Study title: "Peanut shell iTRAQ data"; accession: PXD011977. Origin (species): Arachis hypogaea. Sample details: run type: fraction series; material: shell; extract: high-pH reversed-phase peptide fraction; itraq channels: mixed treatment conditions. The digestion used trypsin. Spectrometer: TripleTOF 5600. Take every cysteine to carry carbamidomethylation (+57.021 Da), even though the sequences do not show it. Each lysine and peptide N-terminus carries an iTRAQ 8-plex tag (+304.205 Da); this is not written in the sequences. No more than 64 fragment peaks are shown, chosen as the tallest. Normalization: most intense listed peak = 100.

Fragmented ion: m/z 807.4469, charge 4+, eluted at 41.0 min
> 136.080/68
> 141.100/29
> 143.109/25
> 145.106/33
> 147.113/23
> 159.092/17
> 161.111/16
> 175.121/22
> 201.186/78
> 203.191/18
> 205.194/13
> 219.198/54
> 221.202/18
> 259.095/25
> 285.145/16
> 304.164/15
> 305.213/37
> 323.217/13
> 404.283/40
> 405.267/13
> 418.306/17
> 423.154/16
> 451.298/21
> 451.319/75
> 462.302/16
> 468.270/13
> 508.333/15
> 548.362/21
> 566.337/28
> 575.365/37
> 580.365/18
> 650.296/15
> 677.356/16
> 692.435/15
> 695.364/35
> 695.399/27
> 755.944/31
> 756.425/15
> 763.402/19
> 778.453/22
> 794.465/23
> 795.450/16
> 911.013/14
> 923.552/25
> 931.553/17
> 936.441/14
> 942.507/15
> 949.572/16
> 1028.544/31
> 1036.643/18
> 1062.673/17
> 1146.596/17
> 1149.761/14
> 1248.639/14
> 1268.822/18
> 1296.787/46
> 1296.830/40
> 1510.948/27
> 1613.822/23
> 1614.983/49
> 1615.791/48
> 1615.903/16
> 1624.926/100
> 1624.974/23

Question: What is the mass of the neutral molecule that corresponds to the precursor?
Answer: 3225.758 Da [(m/z − 1.00728) × 4].

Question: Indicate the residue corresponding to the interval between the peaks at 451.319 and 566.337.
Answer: The gap equals 115.018 and corresponds to aspartate (D), which has a residue mass of 115.027.

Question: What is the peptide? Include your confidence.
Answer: {"KADLLFVDNPVGTGYSFVEDK": "high"}

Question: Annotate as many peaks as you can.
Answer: cleaved tag = 305.213; y(1) = 451.319; y(2) = 566.337; y(3) = 695.399; b(8)(2+) = 755.944; y(4) = 794.465; y(6) = 1028.544; b(4) = 1036.643; b(5) = 1149.761; y(8) = 1248.639; a(6) = 1268.822; b(6) = 1296.830; b(9) = 1624.974

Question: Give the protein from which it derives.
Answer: Carboxypeptidase (Ahy_A03g016980, A0A445E4U9), residues 104 to 124; it is shared, with other genes numbering 1.

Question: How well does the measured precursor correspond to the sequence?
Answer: Error -3.2 ppm vs. calculated m/z 807.4495.